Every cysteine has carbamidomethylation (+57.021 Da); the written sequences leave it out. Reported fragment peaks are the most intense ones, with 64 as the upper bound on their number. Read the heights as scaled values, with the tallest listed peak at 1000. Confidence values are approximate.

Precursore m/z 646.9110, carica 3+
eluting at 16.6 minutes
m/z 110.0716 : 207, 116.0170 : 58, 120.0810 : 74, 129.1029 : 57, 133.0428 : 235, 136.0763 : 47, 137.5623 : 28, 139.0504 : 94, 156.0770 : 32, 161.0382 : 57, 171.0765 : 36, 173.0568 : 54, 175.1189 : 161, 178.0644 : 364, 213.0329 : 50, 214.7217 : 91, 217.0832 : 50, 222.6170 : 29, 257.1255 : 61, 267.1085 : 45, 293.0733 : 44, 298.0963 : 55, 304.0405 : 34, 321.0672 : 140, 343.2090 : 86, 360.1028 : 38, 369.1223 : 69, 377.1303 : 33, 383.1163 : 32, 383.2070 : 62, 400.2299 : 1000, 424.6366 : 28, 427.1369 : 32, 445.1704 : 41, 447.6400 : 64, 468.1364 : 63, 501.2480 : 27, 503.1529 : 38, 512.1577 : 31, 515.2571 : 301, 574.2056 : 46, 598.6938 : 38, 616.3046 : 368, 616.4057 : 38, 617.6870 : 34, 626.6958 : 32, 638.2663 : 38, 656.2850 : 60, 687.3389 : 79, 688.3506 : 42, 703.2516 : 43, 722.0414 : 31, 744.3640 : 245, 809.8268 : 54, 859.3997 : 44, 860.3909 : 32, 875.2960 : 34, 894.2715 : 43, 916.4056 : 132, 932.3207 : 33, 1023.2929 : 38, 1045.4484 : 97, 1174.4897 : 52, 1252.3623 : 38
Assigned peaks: {"175.12": "y1 +R", "343.21": "y3 +PA", "400.23": "y4 +G", "515.26": "y5 +D", "616.30": "y6 +T", "687.34": "y7 +A", "744.36": "y8 +G", "859.40": "y9 +D", "916.41": "y10 +G", "1045.45": "y11 +E", "1174.49": "y12 +E", "656.29": "y13 2+ +H", "809.83": "y15 2+ +FC", "321.07": "b2 +CC", "468.14": "b3 +F", "383.12": "b5 2+ +CH", "894.27": "b6 +E", "447.64": "b6 2+", "1023.29": "b7 +E", "512.16": "b7 2+", "1252.36": "b10 +GDG", "626.70": "b10 2+", "383.21": "y4-NH3", "503.15": "b7-H2O 2+", "617.69": "b10-H2O 2+", "133.04": "a1", "293.07": "a2", "173.06": "internal-GD", "217.08": "internal-TD", "267.11": "internal-HE", "298.10": "internal-CH", "427.14": "internal-CHE", "574.21": "internal-FCHE", "110.07": "immonium H", "120.08": "immonium F"}
Peptide matches:
- CCFCHEEGDGATDGPAR (99%)
PTMs: only the fixed ones | Molecular formula: C75H111N25O30S3 | Calculated monoisotopic mass: 1937.7091 Da | Precursor error: +1.1 ppm | Bond coverage: 14 of 16 | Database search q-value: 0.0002 | Source protein: Histone-lysine N-methyltransferase 2D (KMT2D, O14686) | Residues: 5032-5048 | Species: Homo sapiens | Observed mass: 1937.711 Da | Residues the ladder does not order: P15-A16

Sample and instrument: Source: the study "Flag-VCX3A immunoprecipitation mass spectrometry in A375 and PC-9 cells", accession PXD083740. Source species: Homo sapiens. The sample: material: nuclear extract; genotype: doxycycline-inducible 3xFlag-VCX3A; extract: anti-Flag immunoprecipitate. Enzyme used for proteolysis: trypsin. Fragmentation was carried out by HCD, with Q Exactive HF as the instrument.